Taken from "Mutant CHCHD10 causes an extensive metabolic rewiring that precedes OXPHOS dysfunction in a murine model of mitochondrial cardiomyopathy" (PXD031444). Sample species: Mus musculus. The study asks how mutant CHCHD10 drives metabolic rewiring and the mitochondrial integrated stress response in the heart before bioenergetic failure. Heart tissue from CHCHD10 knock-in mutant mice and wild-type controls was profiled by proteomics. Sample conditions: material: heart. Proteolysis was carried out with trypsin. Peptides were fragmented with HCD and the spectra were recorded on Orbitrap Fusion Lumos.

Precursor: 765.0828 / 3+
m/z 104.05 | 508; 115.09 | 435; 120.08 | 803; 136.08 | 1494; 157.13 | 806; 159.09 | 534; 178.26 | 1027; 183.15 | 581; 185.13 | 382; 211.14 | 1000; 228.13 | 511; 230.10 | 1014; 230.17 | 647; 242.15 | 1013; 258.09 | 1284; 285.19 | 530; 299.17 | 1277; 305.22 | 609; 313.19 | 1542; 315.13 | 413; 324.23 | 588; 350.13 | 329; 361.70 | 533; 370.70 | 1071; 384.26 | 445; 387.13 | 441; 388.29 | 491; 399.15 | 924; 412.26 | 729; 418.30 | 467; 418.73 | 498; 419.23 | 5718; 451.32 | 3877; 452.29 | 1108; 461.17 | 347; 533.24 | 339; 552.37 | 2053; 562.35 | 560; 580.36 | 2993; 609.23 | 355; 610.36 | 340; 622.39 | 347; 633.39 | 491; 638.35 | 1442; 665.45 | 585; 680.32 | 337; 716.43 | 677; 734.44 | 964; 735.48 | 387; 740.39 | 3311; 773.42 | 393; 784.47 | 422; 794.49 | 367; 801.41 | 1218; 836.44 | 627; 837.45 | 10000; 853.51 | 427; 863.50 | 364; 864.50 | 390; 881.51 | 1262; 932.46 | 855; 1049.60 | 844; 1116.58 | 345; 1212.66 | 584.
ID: AIGAVPLIQGEYMIPC[Carbamidomethyl]EK[TMTpro], probability 99%
Molecular formula: C97[13C]7H170N22[15N]2O29S2
Mass error: +3.6 ppm
Intensity explained: 72%
Bonds covered: 12 of 17
Residues whose order the peaks leave open: A1-I2, P6-L7, Q9-E11, M13-I14
Peaks accounted for: 451.32 y1 | 580.36 y2 | 740.39 y3 | 370.70 y3++ | 837.45 y4 | 419.23 y4++ | 185.13 b2 | 242.15 b3 | 313.19 b4 | 412.26 b5 | 622.39 b7 | 735.48 b8 | 1049.60 b11 | 1212.66 b12 | 562.35 y2-H2O | 361.70 y3-H2O++ | 157.13 a2 | 285.19 a4 | 384.26 a5 | 183.15 int. PL-CO | 211.14 int. PL | 228.13 int. GAV | 230.10 int. PC[Carbamidomethyl]-CO | 258.09 int. PC[Carbamidomethyl] | 299.17 int. IQG | 315.13 int. QGE | 324.23 int. PLI | 350.13 int. GEY | 387.13 int. PC[Carbamidomethyl]E | 452.29 int. PLIQ | 638.35 int. PLIQGE | 104.05 immonium M | 136.08 immonium Y | 305.22 cleaved tag